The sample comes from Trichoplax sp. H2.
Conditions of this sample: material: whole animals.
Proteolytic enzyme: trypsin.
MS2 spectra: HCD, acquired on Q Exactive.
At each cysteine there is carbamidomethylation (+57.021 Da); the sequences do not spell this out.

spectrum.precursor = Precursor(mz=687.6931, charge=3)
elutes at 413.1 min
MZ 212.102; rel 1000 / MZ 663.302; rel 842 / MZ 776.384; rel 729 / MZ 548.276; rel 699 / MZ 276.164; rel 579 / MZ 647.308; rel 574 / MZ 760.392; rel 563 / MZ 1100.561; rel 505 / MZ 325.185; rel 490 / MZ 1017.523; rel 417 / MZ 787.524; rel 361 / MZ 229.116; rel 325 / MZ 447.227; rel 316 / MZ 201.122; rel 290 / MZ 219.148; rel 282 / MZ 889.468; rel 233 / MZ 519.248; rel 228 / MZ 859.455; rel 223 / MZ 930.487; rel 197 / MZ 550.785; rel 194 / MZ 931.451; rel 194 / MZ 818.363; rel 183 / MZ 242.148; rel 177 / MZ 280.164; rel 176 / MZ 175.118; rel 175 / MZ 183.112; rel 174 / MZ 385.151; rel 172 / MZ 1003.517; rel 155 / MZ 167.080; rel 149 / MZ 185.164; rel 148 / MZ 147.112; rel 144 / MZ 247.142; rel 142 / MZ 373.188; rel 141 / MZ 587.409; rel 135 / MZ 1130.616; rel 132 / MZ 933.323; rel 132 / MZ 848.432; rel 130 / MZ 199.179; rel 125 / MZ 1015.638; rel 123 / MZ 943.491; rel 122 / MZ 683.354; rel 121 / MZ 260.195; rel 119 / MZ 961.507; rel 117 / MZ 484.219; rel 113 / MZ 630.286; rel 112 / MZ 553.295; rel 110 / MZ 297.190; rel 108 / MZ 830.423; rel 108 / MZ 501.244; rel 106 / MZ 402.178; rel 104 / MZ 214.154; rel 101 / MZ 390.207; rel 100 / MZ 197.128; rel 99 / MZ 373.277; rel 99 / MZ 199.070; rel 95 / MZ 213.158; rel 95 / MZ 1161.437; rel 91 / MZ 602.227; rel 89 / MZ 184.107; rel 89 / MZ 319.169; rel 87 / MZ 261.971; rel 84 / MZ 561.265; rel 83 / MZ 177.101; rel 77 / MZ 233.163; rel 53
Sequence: QLCVISFLPNILDTGASGR 90%
PTMs: only the fixed ones; Calculated mass: 2060.0725 Da; Precursor mass error: -7.3 ppm; Share of listed intensity explained: 43%; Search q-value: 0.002; Source protein: protein disulfide-isomerase (TRIADDRAFT_50999, B3SA60); Protein positions: 286-304
Interpreted peaks: 175.12 (y1), 214.15 (a2), 242.15 (b2), 319.17 (y3), 325.19 (int LPN), 373.19 (int LCV), 385.15 (b3-NH3), 390.21 (y4), 402.18 (b3), 447.23 (y5), 484.22 (b4-NH3), 501.24 (b4), 548.28 (y6), 550.79 (y11 2+), 553.30 (int PNILD), 663.30 (y7), 683.35 (b6-H2O), 776.38 (y8), 830.42 (b7-H2O), 848.43 (b7), 889.47 (y9), 943.49 (b8-H2O), 961.51 (b8), 1003.52 (y10), 1100.56 (y11)